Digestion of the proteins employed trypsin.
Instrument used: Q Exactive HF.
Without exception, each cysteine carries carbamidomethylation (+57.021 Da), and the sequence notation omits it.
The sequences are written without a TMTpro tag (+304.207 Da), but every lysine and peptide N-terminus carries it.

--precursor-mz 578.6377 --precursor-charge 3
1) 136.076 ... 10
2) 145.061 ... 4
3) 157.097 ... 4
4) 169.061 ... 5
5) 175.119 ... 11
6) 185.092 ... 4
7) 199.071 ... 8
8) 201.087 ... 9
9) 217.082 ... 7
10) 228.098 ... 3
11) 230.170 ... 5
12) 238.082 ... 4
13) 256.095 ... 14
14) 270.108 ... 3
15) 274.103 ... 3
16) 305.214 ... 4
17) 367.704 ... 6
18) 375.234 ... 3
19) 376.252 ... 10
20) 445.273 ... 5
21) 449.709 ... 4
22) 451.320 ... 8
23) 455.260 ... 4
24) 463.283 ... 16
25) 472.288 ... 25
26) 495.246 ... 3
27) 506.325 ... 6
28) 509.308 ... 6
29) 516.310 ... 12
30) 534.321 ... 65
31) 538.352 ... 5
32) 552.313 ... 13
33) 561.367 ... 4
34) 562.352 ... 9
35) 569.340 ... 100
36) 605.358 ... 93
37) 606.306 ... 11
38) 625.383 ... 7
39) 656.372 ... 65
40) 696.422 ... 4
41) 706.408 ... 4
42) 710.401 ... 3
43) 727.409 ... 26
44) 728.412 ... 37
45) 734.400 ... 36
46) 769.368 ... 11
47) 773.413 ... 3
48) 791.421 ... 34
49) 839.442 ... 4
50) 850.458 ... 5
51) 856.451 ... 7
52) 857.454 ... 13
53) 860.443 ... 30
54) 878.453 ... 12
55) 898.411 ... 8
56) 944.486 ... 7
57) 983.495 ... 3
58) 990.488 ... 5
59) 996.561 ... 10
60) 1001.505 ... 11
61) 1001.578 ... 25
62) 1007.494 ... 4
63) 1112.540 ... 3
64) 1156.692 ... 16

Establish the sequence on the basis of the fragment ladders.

Taking the precursor at m/z 578.6377 with its charge of 3+, we get a neutral mass of 1732.891 Da.

Here is the y series, read from the C-terminus and starting from water plus a proton (19.018):
y1 175.119: +156.101 = R
y3 375.234: +200.115 = a mass that would fit L/I + S, or T + V
y4 472.288: +97.054 = P
y5 569.340: +97.052 = P
y6 656.372: +87.032 = S
y7 727.409: +71.037 = A
y8 856.451: +129.042 = E
End of the y ladder to MH+: 877.45 = unidentified residues

b series, N-terminal residue first, counted from a proton (1.007):
b1 376.252: +375.245 = A with the terminal +304.21
b2 463.283: +87.031 = S
b3 534.321: +71.038 = A
b4 605.358: +71.037 = A
b5 734.400: +129.042 = E
b6 791.421: +57.021 = G
b7 878.453: +87.032 = S
b8 1007.494: +129.041 = E

Sequence with mass gaps: ASAAEGSEASPP[gap 200.115]R.

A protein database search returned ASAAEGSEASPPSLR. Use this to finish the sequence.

SL weighs 200.116, for the gap of 200.115.
Whole peptide: calculated 1732.892 Da, measured 1732.891.

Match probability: 99%
Interpreted peaks: y5 = 569.340, b4 = 605.358, b3 = 534.321, y6 = 656.372, b5 = 734.400, b6 = 791.421, b7-H2O = 860.443, y7 = 727.409, y4 = 472.288, b2 = 463.283, int EGS-H2O = 256.095, y5-NH3 = 552.313, b7 = 878.453, b3-H2O = 516.310, y1 = 175.119, b1 = 376.252, int AE = 201.087, int SE-H2O = 199.071, y8 = 856.451, int SE = 217.082, a3 = 506.325, b2-H2O = 445.273, a7 = 850.458, b8 = 1007.494, int SP = 185.092, int SP-CO = 157.097, y4-NH3 = 455.260, a5 = 706.408, intact tag = 305.214, int GS = 145.061, int EGS = 274.103, b6-H2O = 773.413, y3 = 375.234